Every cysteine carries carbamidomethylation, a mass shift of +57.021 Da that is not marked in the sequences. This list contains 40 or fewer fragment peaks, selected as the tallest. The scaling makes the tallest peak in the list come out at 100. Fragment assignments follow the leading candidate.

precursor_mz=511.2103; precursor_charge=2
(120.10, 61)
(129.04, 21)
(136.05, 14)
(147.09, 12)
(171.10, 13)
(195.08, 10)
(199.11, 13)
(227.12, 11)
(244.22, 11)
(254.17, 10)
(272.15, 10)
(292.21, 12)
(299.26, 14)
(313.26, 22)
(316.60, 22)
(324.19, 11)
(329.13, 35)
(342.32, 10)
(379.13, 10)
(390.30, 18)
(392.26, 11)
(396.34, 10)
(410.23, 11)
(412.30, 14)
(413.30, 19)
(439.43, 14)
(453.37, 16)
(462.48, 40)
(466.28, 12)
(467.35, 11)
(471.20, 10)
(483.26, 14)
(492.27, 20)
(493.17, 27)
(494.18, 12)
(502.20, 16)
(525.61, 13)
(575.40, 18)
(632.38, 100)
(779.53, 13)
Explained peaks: 329.13 -> y3, 492.27 -> y4, 439.43 -> y7^2, 292.21 -> b3, 575.40 -> y5-98, 632.38 -> y6-98, 779.53 -> y7-98, 462.48 -> precursor-98^2, 120.10 -> immonium F, 136.05 -> immonium Y
Call: SGFGT(+79.97)YPGR
Assignment confidence: 98%
Chemical formula: C42H61N12O16P
Matched intensity: 44%
Backbone bonds with an ion: 4 of 8
Measured neutral mass: 1020.406 Da

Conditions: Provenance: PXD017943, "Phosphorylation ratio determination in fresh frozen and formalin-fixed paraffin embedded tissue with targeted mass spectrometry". Sample source (organism): Homo sapiens. Sample conditions: material: formalin-fixed paraffin-embedded brain tissue; clinical group: glioblastoma multiforme. Instrument used: Orbitrap Fusion Lumos. Fragment tolerance: 0.5 m/z.